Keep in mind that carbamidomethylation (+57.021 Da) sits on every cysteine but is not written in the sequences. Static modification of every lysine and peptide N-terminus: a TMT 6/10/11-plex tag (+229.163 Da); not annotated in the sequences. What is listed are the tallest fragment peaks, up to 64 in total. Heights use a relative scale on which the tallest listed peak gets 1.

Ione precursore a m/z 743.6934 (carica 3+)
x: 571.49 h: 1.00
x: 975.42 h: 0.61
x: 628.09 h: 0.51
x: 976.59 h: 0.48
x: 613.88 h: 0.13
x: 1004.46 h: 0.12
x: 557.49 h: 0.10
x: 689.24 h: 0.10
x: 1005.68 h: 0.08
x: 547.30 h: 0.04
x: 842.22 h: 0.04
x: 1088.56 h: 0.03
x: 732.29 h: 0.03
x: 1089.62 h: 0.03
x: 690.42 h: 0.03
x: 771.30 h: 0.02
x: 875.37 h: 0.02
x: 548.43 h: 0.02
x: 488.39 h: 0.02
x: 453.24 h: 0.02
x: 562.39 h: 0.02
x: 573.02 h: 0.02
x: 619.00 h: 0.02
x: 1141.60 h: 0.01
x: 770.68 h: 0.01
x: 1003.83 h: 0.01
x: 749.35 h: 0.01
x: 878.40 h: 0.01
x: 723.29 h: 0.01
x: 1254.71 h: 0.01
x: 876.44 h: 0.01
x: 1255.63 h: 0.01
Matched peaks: 488.39 -> y(9)²⁺, 547.30 -> y(5), 571.49 -> b(7)²⁺, 628.09 -> b(8)²⁺, 689.24 -> b(4), 690.42 -> b(4) iso1, 749.35 -> y(7), 771.30 -> y(13)²⁺, 842.22 -> b(12)²⁺, 875.37 -> b(5), 876.44 -> b(5) iso1, 878.40 -> y(8), 975.42 -> y(9), 976.59 -> y(9) iso1, 1004.46 -> b(6), 1088.56 -> y(10)
Peptide call: DTQDWEHIPESDLTGTR
How sure: 99%
Chemical formula: C92[13C]4H146N25[15N]O35 | Monoisotopic mass: 2228.0548 Da | Precursor error: +1.6 ppm | Matched intensity: 85% | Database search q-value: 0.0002 | Protein match: Xanthine dehydrogenase (PAPYR_7178, A0ABQ8UI25) | Protein positions: 512-528 | Protein's organism: Paratrimastix pyriformis | Precursor neutral mass: 2228.058 Da

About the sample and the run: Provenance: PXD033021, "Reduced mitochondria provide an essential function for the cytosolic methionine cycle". The sample was sourced from Paratrimastix pyriformis. The sample: material: cells; tmt channels: differential centrifugation subcellular fractions (LOPIT). Digestion enzyme: trypsin. MS/MS on Orbitrap Fusion, fragmentation by CID. Fragments were measured at unit resolution, so match them within 0.5 m/z.